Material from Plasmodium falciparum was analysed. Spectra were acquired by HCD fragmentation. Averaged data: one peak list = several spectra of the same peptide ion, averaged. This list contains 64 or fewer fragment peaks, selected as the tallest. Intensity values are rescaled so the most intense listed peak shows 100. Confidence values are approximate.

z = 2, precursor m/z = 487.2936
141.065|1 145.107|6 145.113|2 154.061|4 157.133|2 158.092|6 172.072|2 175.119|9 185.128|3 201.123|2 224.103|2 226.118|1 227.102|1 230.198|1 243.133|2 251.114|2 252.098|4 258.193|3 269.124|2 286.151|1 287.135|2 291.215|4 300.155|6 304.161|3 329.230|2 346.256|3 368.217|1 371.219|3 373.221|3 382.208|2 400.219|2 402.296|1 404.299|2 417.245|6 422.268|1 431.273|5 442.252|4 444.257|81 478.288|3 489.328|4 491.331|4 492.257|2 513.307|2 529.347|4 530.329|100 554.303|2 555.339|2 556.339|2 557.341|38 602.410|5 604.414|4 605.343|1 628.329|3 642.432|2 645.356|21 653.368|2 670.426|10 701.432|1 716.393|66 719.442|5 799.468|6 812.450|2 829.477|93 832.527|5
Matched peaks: [(175.12, "y1 +R"), (304.16, "y2 +E"), (417.25, "y3 +I"), (530.33, "y4 +L"), (645.36, "y5 +D"), (716.39, "y6 +A"), (258.19, "b1 +(+144.10)-L"), (329.23, "b2 +A"), (444.26, "b3 +D"), (557.34, "b4 +L"), (670.43, "b5 +I"), (799.47, "b6 +E"), (158.09, "y1-NH3"), (286.15, "y2-H2O"), (287.14, "y2-NH3"), (400.22, "y3-NH3"), (513.31, "y4-NH3"), (628.33, "y5-NH3"), (230.20, "a1"), (529.35, "a4"), (642.43, "a5"), (478.29, "precursor-H2O²⁺"), (243.13, "int IE"), (300.16, "int ADL"), (145.11, "intact tag")]
Call: (+144.10)-LADLIER (firm, 99%)
Mods: an iTRAQ 4-plex tag on the N-terminus
Theoretical neutral mass: 972.5726 Da
Bond coverage: 6 of 6
Order taken from the database: none